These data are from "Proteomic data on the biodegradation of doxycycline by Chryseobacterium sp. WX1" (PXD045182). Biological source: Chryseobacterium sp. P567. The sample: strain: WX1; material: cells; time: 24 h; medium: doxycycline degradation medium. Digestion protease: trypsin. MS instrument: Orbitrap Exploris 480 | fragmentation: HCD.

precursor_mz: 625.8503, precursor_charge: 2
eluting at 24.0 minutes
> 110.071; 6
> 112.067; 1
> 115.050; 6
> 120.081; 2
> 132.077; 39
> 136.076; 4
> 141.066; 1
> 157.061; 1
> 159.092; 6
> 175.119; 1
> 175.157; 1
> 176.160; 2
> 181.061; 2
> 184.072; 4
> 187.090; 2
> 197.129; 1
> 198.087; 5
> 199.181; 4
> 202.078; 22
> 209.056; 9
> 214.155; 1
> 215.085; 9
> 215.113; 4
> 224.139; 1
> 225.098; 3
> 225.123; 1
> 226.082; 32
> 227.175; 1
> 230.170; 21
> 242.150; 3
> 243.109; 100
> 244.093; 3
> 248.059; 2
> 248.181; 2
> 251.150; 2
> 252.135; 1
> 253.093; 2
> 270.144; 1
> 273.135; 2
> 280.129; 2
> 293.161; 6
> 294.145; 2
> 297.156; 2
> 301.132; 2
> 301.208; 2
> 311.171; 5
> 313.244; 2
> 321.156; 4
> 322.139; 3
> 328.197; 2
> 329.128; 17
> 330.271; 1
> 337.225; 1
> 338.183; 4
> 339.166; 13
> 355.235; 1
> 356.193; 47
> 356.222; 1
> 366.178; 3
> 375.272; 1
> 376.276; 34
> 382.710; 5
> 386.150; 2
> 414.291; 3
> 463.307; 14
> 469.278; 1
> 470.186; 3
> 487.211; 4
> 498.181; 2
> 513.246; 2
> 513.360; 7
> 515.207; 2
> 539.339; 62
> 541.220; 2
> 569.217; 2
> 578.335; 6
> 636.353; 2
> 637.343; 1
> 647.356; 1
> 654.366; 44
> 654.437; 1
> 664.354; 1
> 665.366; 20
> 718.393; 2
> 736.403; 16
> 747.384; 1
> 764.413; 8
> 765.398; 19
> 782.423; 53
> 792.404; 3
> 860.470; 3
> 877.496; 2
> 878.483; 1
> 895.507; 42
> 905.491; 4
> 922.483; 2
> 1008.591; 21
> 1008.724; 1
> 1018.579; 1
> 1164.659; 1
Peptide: NQLLQDYK(tmt)
Reliability: 99%
Chemical formula: C53[13C]4H92N13[15N]O17 | Explained intensity: 64% | Cleavages seen: 6 of 7 | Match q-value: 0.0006 | Order taken from the database: N1-Q2
Fragment matches:
376.28: y1
539.34: y2
654.37: y3
782.42: y4
895.51: y5
1008.59: y6
243.11: b2
356.19: b3
469.28: b4
636.35: y3-H2O
637.34: y3-NH3
764.41: y4-H2O
765.40: y4-NH3
382.71: y4-H2O 2+
877.50: y5-H2O
878.48: y5-NH3
225.10: b2-H2O
226.08: b2-NH3
338.18: b3-H2O
339.17: b3-NH3
215.11: a2
328.20: a3
199.18: int(LL-CO)
214.16: int(QL-CO)
227.18: int(LL)
242.15: int(QL)
244.09: int(QD)
355.24: int(QLL)
136.08: Y immonium
230.17: whole tag